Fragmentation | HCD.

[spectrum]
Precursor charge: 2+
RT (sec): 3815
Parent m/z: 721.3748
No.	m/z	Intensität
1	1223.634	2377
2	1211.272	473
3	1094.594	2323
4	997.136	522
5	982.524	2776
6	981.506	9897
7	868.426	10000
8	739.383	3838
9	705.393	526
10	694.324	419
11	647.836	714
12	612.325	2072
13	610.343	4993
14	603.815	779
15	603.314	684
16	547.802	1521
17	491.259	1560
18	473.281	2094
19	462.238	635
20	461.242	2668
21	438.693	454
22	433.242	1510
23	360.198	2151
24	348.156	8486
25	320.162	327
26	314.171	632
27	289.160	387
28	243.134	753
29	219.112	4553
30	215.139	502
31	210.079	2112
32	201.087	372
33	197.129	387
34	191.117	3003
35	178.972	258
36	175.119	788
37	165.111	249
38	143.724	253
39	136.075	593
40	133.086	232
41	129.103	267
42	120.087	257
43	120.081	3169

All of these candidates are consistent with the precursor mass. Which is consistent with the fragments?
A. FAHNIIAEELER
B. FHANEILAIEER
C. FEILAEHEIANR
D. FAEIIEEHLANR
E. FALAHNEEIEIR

The answer is D, FAEIIEEHLANR. The counts of b and y ions that match are 5 for A, 2 for B, 7 for C, 17 for D and 5 for E.

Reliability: 99%
Annotated peaks: 120.08 is imm F, 175.12 is y1, 191.12 is a2, 201.09 is internal AE, 215.14 is internal EI-CO, 219.11 is b2, 243.13 is internal EI, 289.16 is y2, 314.17 is internal AEI, 320.16 is a3, 348.16 is b3, 360.20 is y3, 433.24 is a4, 461.24 is b4, 473.28 is y4, 491.26 is y8^2, 547.80 is y9^2, 603.31 is y10-H2O^2, 603.82 is y10-NH3^2, 610.34 is y5, 612.33 is y10^2, 647.84 is y11^2, 739.38 is y6, 868.43 is y7, 981.51 is y8, 1094.59 is y9, 1223.63 is y10